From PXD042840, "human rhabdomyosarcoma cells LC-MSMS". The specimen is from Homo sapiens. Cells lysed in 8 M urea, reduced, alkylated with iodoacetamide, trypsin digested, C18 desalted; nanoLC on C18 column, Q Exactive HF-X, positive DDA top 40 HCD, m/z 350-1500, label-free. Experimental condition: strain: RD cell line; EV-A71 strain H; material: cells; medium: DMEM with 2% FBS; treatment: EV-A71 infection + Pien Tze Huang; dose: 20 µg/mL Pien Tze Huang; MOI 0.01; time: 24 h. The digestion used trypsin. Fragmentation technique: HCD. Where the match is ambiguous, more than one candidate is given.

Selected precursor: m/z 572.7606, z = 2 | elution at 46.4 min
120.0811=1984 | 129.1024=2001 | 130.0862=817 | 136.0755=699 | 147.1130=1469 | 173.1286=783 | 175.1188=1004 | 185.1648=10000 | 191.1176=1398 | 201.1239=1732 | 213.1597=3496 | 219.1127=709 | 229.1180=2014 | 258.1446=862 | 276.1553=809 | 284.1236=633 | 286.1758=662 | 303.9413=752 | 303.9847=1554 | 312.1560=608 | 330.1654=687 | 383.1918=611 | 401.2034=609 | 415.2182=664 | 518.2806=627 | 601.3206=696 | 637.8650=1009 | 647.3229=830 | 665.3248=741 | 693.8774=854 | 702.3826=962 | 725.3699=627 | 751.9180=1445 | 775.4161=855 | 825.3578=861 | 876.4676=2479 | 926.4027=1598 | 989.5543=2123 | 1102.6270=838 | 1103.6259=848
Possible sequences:
* AFTC(cam)DDLFR [very high]
Elemental formula: C50H73N13O16S
Precursor error: +4.1 ppm
Share of listed intensity explained: 15%
Measured neutral mass: 1143.507 Da
Residues the ladder does not order: A1-F2, D5-F8
Ion assignments:
y1 +R 175.1188
y5 665.3248
y6 +C(cam) 825.3578
y7 +T 926.4027
b2 +AF 219.1127
a2 191.1176
F immonium 120.0811